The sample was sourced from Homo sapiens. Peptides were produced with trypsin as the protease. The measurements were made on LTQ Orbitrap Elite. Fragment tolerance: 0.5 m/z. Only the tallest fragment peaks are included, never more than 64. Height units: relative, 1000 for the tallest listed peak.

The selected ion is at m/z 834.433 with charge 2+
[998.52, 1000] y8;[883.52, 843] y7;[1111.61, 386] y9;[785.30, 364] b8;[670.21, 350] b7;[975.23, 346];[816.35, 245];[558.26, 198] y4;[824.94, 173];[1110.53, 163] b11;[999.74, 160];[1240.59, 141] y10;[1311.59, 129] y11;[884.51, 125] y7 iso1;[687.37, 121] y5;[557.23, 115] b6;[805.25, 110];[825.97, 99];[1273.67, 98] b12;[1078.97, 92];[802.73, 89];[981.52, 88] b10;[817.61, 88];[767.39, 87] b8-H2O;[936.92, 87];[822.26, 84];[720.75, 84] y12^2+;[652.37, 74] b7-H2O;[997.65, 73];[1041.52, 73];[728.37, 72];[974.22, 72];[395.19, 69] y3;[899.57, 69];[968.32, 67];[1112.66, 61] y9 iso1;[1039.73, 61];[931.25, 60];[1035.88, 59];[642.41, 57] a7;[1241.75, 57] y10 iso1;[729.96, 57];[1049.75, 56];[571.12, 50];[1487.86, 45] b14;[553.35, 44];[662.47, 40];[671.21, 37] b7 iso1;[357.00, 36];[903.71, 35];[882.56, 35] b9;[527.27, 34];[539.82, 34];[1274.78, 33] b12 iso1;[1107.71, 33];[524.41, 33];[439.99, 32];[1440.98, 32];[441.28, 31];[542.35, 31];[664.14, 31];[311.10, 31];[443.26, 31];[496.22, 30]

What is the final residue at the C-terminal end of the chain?
Arginine (R)

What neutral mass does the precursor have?
Neutral mass = 2 × (m/z − 1.00728) = 1666.851 Da.

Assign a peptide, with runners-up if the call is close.
GAVEAELDPVEYTLR[Label:13C(6)] - confident, 99%

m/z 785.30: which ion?
The peak at m/z 785.30 is the ion b8, which here means the first 8 residues (GAVEAELD), charge 1+.

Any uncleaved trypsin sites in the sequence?
None present.

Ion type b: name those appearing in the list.
b6, b7, b8, b9, b10, b11, b12 and b14.